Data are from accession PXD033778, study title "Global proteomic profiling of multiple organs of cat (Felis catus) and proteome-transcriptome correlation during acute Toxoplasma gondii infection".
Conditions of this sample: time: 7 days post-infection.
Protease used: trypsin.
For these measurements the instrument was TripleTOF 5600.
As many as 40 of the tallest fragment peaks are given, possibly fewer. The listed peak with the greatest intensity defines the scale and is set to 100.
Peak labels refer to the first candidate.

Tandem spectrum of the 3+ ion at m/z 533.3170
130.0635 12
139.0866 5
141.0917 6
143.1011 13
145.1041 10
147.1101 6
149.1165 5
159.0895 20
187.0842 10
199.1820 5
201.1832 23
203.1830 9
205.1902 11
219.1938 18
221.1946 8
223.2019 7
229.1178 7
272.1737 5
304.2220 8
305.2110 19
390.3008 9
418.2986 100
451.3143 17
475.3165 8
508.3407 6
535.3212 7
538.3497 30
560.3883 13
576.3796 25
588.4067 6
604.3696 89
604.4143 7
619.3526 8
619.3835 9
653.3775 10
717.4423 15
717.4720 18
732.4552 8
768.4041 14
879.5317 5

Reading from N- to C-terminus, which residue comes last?
That is lysine (K).

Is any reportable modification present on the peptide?
Yes; an iTRAQ 8-plex tag on the N-terminus and an iTRAQ 8-plex tag on K8.

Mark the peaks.
immonium W at 159.0895 | LD internal at 229.1178 | cleaved tag at 305.2110 | a1 at 390.3008 | b1 at 418.2986 | y1 at 451.3143 | y2 at 538.3497 | a2 at 576.3796 | b2 at 604.3696 | y3 at 653.3775 | b3 at 717.4720 | y4 at 768.4041

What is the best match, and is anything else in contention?
1) [+304.2054]-LWLLDDSK[+304.2054] | 99%

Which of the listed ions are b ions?
b1, b2 and b3.